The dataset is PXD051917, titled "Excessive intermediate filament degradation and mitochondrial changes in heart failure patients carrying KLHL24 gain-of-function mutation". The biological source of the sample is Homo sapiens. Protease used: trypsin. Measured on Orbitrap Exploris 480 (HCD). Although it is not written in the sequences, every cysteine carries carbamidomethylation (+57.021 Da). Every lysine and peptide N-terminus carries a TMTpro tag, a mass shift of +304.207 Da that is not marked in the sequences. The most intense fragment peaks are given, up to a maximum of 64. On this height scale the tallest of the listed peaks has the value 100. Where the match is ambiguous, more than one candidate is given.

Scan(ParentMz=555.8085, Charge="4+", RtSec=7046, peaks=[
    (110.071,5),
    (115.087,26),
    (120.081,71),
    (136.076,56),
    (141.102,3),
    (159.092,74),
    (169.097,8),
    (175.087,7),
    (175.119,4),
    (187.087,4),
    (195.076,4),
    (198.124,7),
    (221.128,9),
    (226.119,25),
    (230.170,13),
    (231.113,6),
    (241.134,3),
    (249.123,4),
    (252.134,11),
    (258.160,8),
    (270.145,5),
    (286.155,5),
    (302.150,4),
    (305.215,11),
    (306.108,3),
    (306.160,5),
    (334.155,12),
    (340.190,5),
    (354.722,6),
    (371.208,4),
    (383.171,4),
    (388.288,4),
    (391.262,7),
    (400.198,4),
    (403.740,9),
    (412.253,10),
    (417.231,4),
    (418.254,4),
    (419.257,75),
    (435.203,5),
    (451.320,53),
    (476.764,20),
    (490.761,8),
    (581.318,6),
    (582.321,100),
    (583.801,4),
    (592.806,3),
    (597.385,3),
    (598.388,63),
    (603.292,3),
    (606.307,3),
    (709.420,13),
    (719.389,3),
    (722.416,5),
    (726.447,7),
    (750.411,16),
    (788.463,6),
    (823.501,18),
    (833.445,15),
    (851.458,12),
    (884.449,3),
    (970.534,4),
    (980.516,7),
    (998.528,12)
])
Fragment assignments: y1 = 451.320, y2 = 598.388, y3 = 726.447, y4 = 823.501, y4++ = 412.253, b1 = 419.257, b2 = 582.321, b4 = 750.411, b5 = 851.458, b6 = 998.528, y3-NH3 = 709.420, y4-NH3++ = 403.740, b5-H2O = 833.445, b6-H2O = 980.516, a1 = 391.262, a4 = 722.416, a6 = 970.534, internal PA-CO = 141.102, internal PA = 169.097, internal PQ-CO = 198.124, internal TF-CO = 221.128, internal PQ = 226.119, internal TF-H2O = 231.113, internal TF = 249.123, internal PAT-H2O = 252.134, internal WV-CO = 258.160, internal PAT = 270.145, internal WV = 286.155, internal FW-CO = 306.160, internal FW = 334.155, internal WVN = 400.198, internal TFW = 435.203, internal PATFW = 603.292, immonium F = 120.081, immonium Y = 136.076, immonium W = 159.092, tag ion = 305.215
ID: NYPATFWVNPQFK
Probability correct: 0.99
Formula: C95[13C]14H156N20[15N]4O25
Calculated mass: 2219.2025 Da
Backbone bonds with an ion: 9 of 12
Order taken from the database: P3-A4, W7-N9